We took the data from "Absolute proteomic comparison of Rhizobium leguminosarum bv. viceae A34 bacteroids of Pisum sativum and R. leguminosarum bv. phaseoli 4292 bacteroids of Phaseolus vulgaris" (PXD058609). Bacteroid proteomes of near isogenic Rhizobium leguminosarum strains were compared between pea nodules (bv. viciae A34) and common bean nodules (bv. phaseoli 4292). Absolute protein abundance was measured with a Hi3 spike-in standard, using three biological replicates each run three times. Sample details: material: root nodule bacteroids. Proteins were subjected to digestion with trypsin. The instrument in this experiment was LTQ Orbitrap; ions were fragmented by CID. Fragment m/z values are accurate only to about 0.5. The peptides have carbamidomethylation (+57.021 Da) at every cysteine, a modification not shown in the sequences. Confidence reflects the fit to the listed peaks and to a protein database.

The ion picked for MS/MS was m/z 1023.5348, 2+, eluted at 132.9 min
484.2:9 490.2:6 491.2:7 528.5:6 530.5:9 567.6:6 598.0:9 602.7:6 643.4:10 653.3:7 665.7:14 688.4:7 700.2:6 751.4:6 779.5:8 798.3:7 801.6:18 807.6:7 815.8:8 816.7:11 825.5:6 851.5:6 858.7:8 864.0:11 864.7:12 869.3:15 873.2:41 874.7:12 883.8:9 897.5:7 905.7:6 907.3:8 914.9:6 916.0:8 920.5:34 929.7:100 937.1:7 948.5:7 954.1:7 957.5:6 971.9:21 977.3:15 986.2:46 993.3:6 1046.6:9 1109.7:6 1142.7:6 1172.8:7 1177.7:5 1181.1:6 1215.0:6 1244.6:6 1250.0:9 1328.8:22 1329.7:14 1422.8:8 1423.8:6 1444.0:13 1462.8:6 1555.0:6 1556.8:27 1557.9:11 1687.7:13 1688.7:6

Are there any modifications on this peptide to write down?
Nope.

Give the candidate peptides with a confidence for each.
IDGEDLLIMKEADIMGIIG
Confidence: 99%
Could also be: nothing close

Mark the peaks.
490.2	y5
530.5	b5
643.4	b6
816.7	y15²⁺
851.5	b8-H2O
869.3	b8
873.2	b16²⁺
920.5	b17-H2O²⁺
929.7	b17²⁺
986.2	b18²⁺
1046.6	y10
1177.7	y11
1328.8	b12
1329.7	b12 isotope
1444.0	b13
1556.8	b14
1557.9	b14 isotope
1687.7	b15
1688.7	b15 isotope

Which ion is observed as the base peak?
The ion b17²⁺ accounts for m/z 929.7: the first 17 residues (IDGEDLLIMKEADIMGI), charge 2+.

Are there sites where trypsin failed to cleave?
Cleavage did not occur after K10; the total is 1.